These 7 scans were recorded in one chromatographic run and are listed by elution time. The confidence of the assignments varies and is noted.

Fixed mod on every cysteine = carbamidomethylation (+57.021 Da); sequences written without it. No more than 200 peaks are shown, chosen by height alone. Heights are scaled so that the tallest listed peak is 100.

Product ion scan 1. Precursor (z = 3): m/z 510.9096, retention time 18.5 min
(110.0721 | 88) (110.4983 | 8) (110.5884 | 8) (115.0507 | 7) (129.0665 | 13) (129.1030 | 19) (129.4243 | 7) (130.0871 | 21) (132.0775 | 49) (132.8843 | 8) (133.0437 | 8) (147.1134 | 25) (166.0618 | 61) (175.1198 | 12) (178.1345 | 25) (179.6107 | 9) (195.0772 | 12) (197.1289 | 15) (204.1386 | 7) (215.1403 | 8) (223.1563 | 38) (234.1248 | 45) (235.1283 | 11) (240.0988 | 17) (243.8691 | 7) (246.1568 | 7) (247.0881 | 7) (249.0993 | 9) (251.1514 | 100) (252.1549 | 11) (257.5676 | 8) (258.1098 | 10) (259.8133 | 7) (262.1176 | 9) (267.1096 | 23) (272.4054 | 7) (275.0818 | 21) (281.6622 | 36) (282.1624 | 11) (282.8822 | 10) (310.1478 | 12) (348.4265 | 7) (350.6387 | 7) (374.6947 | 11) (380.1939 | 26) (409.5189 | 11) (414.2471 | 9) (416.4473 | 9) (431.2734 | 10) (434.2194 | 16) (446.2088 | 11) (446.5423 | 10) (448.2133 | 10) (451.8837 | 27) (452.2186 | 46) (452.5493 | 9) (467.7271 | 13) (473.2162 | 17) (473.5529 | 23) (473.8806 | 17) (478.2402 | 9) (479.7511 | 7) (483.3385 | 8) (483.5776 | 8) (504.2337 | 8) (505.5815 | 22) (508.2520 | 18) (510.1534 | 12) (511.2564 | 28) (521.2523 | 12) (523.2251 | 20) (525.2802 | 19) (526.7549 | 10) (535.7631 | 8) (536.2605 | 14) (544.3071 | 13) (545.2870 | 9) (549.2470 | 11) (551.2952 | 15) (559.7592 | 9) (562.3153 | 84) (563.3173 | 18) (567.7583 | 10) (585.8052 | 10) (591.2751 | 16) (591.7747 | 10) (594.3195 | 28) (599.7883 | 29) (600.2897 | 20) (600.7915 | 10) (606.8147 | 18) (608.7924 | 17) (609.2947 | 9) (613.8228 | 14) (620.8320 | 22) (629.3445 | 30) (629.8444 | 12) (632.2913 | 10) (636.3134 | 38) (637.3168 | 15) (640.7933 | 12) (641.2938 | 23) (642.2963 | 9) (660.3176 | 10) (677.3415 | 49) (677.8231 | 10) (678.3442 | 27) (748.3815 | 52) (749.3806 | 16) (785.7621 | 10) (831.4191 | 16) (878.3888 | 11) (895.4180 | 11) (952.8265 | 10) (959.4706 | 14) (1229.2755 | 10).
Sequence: LHEQQM(ox)ADMRQK, probability 99%
Formula: C61H103N21O21S2 | Precursor error: -0.6 ppm | Source protein: Myosin-9 (MYH9, A0A671YDP7) | Residues: 1208-1219 | Residues whose order the peaks leave open: R10-Q11
Fragment matches:
147.1134  y1 +K
431.2734  y3 +RQ
562.3153  y4 +M
281.6622  y4 2+
677.3415  y5 +D
748.3815  y6 +A
374.6947  y6 2+
895.4180  y7 +M(ox)
448.2133  y7 2+
640.7933  y10 2+ +EQQ
473.2162  y11 3+ +H
251.1514  b2 +LH
380.1939  b3 +E
508.2520  b4 +Q
636.3134  b5 +Q
129.1030  y1-H2O
130.0871  y1-NH3
414.2471  y3-NH3
544.3071  y4-H2O
545.2870  y4-NH3
660.3176  y5-NH3
831.4191  y7-CH4SO
878.3888  y7-NH3
567.7583  y9-NH3 2+
608.7924  y10-CH4SO 2+
310.1478  b5-NH3 2+
223.1563  a2
523.2251  internal HEQQ
110.0721  immonium H
252.1549  b2 13C
282.1624  y4 2+ 13C
473.5529  y11 3+ 13C
563.3173  y4 13C
609.2947  y10-CH4SO 2+ 13C
637.3168  b5 13C
678.3442  y5 13C
749.3806  y6 13C

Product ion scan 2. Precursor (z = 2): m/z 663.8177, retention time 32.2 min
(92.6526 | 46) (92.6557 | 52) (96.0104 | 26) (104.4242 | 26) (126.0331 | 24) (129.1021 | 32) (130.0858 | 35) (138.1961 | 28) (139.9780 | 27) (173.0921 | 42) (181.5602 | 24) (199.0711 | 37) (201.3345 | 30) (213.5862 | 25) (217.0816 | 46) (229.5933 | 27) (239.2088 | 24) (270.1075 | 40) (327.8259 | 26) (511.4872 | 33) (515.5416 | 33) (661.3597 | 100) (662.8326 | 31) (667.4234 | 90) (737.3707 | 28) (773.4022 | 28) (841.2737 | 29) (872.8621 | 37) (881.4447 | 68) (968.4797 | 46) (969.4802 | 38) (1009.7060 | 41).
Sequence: DTAASGYGTQSIR, probability 90%
Formula: C54H87N17O22 | Precursor error: -0.2 ppm | Source protein: Nitric oxide synthase-interacting protein (NOSIP, A0A671V9V5) | Residues: 22-34 | Residues whose order the peaks leave open: D1-T2, G6-Y7, G8-R13
Fragment matches:
661.3597  y6
881.4447  y8 +GY
968.4797  y9 +S
217.0816  b2 +DT
199.0711  b2-H2O
270.1075  b3-H2O
969.4802  y9 13C

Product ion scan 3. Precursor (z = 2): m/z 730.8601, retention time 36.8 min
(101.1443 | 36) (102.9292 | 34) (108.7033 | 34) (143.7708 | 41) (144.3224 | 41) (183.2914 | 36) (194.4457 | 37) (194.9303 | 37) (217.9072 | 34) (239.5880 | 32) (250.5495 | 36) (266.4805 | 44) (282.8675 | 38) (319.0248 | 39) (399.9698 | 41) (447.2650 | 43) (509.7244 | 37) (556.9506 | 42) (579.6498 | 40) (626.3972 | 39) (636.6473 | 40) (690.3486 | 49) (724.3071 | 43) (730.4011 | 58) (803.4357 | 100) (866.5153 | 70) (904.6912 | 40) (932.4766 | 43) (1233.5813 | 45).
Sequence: INDWELQDSRGK, probability 90%
Formula: C62H97N19O22 | Precursor error: +0.1 ppm | Source protein: Envoplakin-like (LOC115575925, A0A671U1Y1) | Residues: 421-432 | Residues whose order the peaks leave open: I1-N2, D3-W4, Q7-D8, S9-K12
Fragment matches:
447.2650  y4
690.3486  y6 +QD
803.4357  y7 +L
932.4766  y8 +E
1233.5813  y10 +DW

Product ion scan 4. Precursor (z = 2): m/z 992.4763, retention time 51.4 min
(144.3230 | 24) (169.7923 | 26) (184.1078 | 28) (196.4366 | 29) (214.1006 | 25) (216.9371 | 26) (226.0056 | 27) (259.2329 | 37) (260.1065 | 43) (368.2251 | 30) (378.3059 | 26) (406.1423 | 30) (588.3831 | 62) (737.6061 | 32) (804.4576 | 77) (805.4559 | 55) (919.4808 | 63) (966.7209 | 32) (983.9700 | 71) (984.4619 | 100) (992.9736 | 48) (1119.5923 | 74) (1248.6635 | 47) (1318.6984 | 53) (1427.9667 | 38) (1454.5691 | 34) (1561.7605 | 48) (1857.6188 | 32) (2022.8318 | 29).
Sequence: QMYDQAQTVDTDALRTK, probability 90%
Formula: C82H134N24O31S | Precursor error: +0.7 ppm | Residues whose order the peaks leave open: Q1-M2, Y3-Q5, A6-Q7, T8-V9, T11-D12, A13-K17
Fragment matches:
588.3831  y5
804.4576  y7 +TD
919.4808  y8 +D
1119.5923  y10 +TV
1318.6984  y12 +AQ
260.1065  b2 +QM
406.1423  b3-NH3
983.9700  prec-NH3 2+
805.4559  y7 13C

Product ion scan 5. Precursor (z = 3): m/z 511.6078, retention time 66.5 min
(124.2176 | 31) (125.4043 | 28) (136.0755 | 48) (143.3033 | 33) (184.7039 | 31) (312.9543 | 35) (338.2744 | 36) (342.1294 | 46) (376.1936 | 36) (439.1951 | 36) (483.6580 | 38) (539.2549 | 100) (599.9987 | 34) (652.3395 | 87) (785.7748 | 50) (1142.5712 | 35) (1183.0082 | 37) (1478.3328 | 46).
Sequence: KNPEDLAILYSNR, probability 90%
Formula: C67H109N19O22 | Precursor error: +1.4 ppm | Residues whose order the peaks leave open: K1-I8, S11-R13
Fragment matches:
376.1936  y3 +SNR
539.2549  y4 +Y
652.3395  y5 +L
342.1294  internal PED
136.0755  immonium Y

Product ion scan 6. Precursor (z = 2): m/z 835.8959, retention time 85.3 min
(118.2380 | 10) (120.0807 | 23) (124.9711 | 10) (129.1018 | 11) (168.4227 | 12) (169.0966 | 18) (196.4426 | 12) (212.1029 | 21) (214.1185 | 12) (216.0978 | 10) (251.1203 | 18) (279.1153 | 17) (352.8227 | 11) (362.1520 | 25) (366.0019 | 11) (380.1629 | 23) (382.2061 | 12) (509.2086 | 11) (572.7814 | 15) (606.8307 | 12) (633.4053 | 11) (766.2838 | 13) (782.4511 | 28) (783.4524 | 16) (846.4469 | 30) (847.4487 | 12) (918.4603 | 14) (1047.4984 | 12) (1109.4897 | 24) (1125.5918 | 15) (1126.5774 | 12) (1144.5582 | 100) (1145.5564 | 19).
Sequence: MFTFPEETQTANVR, probability 90%
Formula: C73H111N19O24S | Precursor error: +0.1 ppm | Source protein: Pentraxin (PTX) domain-containing protein (LOC115566832, A0A671TR26) | Residues: 73-86 | Residues whose order the peaks leave open: M1-F2, E7-R14
Fragment matches:
918.4603  y8
1047.4984  y9 +E
1144.5582  y10 +P
572.7814  y10 2+
279.1153  b2 +MF
380.1629  b3 +T
362.1520  b3-H2O
251.1203  a2
214.1185  internal NV
120.0807  immonium F
1145.5564  y10 13C

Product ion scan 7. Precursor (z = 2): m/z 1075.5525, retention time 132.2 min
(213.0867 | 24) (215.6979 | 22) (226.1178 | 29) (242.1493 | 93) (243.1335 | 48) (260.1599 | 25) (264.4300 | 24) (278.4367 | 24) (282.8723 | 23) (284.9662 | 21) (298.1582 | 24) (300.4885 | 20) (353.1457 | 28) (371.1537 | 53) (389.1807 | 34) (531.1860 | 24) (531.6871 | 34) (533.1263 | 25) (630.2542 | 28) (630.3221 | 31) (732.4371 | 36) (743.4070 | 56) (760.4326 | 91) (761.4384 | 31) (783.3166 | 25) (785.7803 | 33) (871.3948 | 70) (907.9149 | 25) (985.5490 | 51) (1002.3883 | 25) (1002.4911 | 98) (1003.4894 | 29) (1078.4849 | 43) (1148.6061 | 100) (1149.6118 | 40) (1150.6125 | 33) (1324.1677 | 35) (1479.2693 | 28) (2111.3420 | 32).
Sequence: KYQLNLPQYPGTDCVLQL, probability 60%
Fragment matches:
260.1599  y2 +QL
1002.4911  y9
760.4326  b6
985.5490  b8 +PQ
1148.6061  b9 +Y
242.1493  y2-H2O
243.1335  y2-NH3
630.3221  b5-NH3
743.4070  b6-NH3
732.4371  a6
371.1537  internal PGTD
389.1807  internal PQY
531.1860  internal PGTDC
630.2542  internal PGTDCV
761.4384  b6 13C
1003.4894  y9 13C
1149.6118  b9 13C
1150.6125  b9 13C2

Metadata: This sample is of Sparus aurata origin. Sample details: material: skin mucus; treatment: hypoxia. For digestion, trypsin was used. Mass spectrometer used: Q Exactive.